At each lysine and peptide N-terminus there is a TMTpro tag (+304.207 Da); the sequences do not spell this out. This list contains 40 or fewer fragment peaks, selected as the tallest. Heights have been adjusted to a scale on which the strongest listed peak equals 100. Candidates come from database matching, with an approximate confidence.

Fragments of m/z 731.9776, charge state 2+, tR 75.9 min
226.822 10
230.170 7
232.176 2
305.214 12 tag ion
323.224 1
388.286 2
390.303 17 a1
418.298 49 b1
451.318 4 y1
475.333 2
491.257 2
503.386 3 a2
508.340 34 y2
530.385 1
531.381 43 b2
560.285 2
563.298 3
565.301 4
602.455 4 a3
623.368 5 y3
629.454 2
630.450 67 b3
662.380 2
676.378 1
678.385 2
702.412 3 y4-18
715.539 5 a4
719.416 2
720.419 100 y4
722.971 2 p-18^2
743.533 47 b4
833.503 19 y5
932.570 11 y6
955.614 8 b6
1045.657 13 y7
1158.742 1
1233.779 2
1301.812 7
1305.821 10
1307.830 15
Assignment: IIVIPN[Deamidated]GK (prob. 0.99)
Modified residues: deamidation on N6
Calculated monoisotopic mass: 1461.9416 Da
Mass error: -0.6 ppm
Cleavages seen: 7 of 7
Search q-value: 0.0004
Observed mass: 1461.941 Da

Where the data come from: The sample was digested using trypsin. Instrument = Orbitrap Fusion Lumos.